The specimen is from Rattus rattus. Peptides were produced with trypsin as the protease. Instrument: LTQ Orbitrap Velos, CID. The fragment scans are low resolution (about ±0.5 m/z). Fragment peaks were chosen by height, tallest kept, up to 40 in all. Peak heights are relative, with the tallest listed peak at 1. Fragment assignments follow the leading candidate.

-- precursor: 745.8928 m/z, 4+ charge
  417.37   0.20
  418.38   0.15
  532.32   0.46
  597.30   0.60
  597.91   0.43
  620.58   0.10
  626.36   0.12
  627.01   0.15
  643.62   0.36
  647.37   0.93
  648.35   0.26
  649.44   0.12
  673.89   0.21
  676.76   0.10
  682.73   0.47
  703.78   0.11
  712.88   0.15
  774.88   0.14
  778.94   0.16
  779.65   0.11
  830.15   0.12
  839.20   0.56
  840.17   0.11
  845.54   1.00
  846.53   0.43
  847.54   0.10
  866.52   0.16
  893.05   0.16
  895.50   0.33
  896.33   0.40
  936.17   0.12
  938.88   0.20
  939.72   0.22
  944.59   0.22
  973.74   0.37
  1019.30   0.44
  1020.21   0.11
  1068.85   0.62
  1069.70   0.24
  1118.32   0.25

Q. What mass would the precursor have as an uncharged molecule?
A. 2979.542 Da = 4 × (m/z − 1.00728).

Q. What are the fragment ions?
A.
* 417.37 = y3
* 532.32 = y4
* 647.37 = y5
* 648.35 = y5 iso1
* 839.20 = b9²⁺
* 845.54 = y7
* 846.53 = y7 iso1
* 866.52 = b5
* 895.50 = b10²⁺
* 944.59 = y8
* 1019.30 = b12²⁺
* 1068.85 = b13²⁺
* 1118.32 = b14²⁺

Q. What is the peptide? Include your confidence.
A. [+304.2054]-IFDDAYK[+304.2054]SQLSC[+57.0215]VVVDDIER (confident, 99%)

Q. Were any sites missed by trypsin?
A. 1 skipped, after K7.

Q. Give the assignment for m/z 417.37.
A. m/z: 417.37 | Ion: y3 | Description: the last 3 residues (IER), charge 1+

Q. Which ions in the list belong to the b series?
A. b5, b9, b10, b12, b13 and b14.